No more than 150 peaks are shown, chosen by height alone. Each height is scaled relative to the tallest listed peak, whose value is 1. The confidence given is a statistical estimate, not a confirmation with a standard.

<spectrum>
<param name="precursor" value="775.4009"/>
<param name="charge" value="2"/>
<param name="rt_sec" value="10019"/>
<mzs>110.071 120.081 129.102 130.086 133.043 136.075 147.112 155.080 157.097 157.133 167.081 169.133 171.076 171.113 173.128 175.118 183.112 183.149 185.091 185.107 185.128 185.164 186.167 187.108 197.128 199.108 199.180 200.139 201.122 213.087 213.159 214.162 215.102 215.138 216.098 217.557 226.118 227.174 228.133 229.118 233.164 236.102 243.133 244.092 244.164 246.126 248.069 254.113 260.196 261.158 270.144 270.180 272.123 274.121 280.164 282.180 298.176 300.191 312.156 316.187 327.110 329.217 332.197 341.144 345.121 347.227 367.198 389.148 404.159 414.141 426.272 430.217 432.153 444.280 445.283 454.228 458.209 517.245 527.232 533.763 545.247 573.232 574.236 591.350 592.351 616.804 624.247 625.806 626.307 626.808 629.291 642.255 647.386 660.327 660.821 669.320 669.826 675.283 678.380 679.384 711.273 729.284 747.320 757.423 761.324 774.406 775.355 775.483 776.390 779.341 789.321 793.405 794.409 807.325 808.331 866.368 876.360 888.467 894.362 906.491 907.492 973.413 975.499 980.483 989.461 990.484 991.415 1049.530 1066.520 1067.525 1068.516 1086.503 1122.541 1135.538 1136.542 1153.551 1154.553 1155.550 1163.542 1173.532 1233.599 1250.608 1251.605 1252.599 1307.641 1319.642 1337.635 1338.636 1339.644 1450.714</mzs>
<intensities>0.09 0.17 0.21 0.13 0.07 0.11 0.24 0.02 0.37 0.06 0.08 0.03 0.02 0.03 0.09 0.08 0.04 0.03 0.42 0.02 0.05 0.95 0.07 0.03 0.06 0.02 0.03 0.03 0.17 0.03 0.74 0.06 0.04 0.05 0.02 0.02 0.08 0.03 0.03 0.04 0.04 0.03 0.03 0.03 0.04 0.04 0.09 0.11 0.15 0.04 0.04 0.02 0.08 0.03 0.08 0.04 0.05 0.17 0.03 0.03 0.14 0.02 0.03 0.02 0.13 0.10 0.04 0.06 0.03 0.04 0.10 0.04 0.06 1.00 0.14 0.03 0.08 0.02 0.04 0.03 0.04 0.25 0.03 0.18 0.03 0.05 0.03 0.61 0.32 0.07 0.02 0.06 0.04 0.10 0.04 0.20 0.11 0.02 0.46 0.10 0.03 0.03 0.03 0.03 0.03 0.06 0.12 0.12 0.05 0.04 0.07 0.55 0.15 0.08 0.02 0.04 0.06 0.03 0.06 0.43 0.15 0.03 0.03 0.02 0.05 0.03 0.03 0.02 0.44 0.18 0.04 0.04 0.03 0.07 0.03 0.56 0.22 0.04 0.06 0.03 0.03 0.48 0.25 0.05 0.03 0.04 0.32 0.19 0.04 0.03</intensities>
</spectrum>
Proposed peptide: VLSPSC(cam)LDSFPSLK
Chance of being right: 99%
PTMs: carbamidomethylation on C6
Molecular formula: C69H112N16O22S
Calculated monoisotopic mass: 1548.7858 Da
Precursor mass error: +0.9 ppm
Intensity explained: 79%
Observed mass: 1548.787 Da
Stretches of unproven order: none
Fragment ions:
mz,ion
120.08,imm. F
129.10,y(1)-H2O+
130.09,y(1)-NH3+
133.04,imm. C(cam)
147.11,y(1)+
157.10,internal-SP-CO
167.08,internal-SP-H2O
173.13,internal-LS-CO
183.11,internal-LS-H2O
185.09,internal-SP
185.16,a(2)+
186.17,a(2)+ iso1
201.12,internal-LS
213.16,b(2)+
214.16,b(2)+ iso1
229.12,internal-LD
246.13,internal-C(cam)L-CO
248.07,internal-SC(cam)
254.11,internal-SPS-H2O
260.20,y(2)+
272.12,internal-SPS
274.12,internal-C(cam)L
280.16,internal-LSP-H2O
282.18,b(3)-H2O+
298.18,internal-LSP
300.19,b(3)+
327.11,internal-PSC(cam)-H2O
329.22,y(3)-H2O+
345.12,internal-PSC(cam)
347.23,y(3)+
389.15,internal-C(cam)LD
426.27,y(4)-H2O+
432.15,internal-SPSC(cam)
444.28,y(4)+
445.28,y(4)+ iso1
533.76,y(9)++
573.23,internal-PSC(cam)LD
574.24,internal-PSC(cam)LD iso1
591.35,y(5)+
592.35,y(5)+ iso1
616.80,y(11)-H2O++
625.81,y(11)++
626.31,y(11)++ iso1
626.81,y(11)++ iso2
669.32,y(12)++
669.83,y(12)++ iso1
678.38,y(6)+
679.38,y(6)+ iso1
793.41,y(7)+
794.41,y(7)+ iso1
906.49,y(8)+
907.49,y(8)+ iso1
1066.52,y(9)+
1067.53,y(9)+ iso1
1135.54,y(10)-H2O+
1136.54,y(10)-H2O+ iso1
1153.55,y(10)+
1154.55,y(10)+ iso1
1155.55,y(10)+ iso2
1250.61,y(11)+
1251.61,y(11)+ iso1
1252.60,y(11)+ iso2
1337.64,y(12)+
1338.64,y(12)+ iso1
1339.64,y(12)+ iso2
1450.71,y(13)+

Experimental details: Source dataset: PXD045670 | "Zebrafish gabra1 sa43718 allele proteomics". The analysed material came from Danio rerio. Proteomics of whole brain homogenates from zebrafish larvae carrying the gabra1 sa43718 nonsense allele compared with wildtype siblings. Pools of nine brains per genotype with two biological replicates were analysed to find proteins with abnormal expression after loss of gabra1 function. Sample conditions: material: whole brain homogenate. Cleavage enzyme: trypsin. Acquired on Q Exactive.